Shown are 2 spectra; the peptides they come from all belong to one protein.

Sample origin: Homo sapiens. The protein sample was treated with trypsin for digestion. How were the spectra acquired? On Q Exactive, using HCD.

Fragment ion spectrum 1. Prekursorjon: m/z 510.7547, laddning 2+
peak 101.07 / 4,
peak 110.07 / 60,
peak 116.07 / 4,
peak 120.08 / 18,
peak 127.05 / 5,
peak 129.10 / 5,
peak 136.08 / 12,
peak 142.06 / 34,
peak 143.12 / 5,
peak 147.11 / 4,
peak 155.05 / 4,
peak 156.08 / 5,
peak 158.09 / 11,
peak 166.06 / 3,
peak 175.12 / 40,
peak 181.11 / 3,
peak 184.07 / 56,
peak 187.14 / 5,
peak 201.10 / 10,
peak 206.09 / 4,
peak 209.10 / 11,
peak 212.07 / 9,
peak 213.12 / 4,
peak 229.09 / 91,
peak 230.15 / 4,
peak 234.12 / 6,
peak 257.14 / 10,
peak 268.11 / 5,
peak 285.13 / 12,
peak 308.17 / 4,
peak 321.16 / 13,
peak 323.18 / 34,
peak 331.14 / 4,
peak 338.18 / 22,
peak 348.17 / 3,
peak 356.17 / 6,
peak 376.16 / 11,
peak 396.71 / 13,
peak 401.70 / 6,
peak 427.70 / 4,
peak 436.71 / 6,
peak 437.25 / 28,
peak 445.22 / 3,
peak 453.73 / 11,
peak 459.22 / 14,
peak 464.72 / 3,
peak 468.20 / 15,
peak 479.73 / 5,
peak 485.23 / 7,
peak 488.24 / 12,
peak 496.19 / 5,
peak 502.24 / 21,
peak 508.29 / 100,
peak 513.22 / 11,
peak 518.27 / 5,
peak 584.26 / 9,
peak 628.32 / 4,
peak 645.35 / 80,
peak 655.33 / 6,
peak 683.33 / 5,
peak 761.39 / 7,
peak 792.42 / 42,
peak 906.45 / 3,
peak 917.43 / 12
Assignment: (cam)-GNFHAVYR
Conf.: highly likely
Fragment assignments:
ion	m/z
y4	508.29
b2	229.09
y5	645.35
H immonium	110.07
y6	792.42
y1	175.12
y5^2	323.18
y3	437.25
y2	338.18
prec-NH3^2	502.24
F immonium	120.08
y2-NH3	321.16
y6^2	396.71
internal FH	285.13
Y immonium	136.08
y7^2	453.73
y1-NH3	158.09
internal HA	209.10
b4	513.22
b3	376.16
a2	201.10
internal FH-CO	257.14
b5	584.26
b2-NH3	212.07
a4	485.23
a6	655.33
internal FHA	356.17
b6	683.33
b4-NH3	496.19
internal HAV	308.17
y5-NH3	628.32
a3	348.17
y7-NH3^2	445.22
internal HA-CO	181.11
y7	906.45

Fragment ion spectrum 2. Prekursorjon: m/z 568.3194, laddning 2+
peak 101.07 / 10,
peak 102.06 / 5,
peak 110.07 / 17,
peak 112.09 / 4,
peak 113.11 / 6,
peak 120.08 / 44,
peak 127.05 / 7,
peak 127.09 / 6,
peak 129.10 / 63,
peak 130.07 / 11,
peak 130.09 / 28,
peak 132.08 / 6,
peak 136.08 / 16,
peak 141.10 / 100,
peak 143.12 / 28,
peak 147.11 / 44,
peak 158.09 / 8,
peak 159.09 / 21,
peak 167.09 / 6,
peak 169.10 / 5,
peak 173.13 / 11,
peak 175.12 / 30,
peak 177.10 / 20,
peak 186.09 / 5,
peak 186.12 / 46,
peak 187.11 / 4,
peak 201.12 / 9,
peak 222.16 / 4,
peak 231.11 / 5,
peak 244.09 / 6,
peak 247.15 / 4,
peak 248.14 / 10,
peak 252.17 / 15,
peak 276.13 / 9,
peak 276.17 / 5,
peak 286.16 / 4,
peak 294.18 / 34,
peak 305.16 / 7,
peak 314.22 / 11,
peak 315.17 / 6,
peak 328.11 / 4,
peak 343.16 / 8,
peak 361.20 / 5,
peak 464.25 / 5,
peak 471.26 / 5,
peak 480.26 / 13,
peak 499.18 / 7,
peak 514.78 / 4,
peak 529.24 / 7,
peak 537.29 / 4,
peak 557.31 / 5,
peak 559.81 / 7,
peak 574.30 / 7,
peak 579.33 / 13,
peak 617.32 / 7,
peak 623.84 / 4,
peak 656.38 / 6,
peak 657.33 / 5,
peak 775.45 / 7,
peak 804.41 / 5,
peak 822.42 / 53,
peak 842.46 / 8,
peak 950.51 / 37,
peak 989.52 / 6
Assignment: (cam)-KKGADVWFK
Conf.: highly likely
Fragment assignments:
ion	m/z
y1-H2O	129.10
y7	822.42
b1	186.12
F immonium	120.08
y1	147.11
y8	950.51
y2	294.18
y1-NH3	130.09
W immonium	159.09
y4	579.33
y3	480.26
b2	314.22
internal GADV	343.16
b7	842.46
prec-NH3^2	559.81
b6	656.38
internal GAD	244.09
b8	989.52
y7-H2O	804.41
b5	557.31
y2-H2O	276.17

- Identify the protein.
  Protein S100-A8 (S100A8, P05109).

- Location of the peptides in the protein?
  GNFHAVYR (24-31), KKGADVWFK (48-56).

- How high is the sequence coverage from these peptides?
  Covered: 17 of 93 residues = 18%.